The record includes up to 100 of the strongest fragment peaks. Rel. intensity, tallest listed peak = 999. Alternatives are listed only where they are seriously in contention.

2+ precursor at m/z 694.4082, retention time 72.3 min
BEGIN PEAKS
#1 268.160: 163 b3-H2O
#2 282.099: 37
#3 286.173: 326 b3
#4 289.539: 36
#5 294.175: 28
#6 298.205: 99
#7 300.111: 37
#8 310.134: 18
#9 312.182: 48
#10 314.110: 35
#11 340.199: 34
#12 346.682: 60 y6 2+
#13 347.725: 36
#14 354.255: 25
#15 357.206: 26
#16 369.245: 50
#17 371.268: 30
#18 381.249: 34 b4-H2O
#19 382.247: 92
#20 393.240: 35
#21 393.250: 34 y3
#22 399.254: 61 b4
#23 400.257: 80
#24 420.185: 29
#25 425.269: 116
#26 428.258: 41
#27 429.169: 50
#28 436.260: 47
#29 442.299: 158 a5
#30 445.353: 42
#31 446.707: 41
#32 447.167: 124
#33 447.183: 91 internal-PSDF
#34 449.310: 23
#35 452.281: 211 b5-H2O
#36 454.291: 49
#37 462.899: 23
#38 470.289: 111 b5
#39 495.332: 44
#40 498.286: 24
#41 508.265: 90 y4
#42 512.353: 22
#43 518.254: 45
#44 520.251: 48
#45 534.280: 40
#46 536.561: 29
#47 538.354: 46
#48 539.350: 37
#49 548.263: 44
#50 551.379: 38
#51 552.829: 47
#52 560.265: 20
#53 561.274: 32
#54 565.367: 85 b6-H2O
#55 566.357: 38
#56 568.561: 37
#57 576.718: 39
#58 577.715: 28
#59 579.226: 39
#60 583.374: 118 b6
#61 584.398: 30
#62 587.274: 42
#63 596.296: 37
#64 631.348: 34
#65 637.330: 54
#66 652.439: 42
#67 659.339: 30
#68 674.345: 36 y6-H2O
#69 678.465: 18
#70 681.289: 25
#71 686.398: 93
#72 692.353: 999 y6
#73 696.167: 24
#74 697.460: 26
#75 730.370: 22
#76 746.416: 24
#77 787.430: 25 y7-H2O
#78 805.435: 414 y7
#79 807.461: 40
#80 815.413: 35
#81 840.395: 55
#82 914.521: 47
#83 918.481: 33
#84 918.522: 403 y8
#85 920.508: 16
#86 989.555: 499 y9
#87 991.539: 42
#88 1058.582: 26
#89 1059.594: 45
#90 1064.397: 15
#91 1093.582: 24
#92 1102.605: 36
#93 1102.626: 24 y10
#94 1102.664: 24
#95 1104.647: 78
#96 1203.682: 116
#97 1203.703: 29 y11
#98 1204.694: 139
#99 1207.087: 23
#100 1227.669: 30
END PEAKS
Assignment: AITLALLPSDFVK - confident, 99%
Formula: C66H110N14O18 | Calculated monoisotopic mass: 1386.8123 Da | Bond coverage: 8 of 12 | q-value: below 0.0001 | Measured neutral mass: 1386.802 Da | Stretches of unproven order: A1-I2, P8-S9, F11-K13

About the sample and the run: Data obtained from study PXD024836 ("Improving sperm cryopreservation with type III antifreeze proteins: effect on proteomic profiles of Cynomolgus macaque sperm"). Digestion enzyme: trypsin. The mass spectrometer was timsTOF Pro.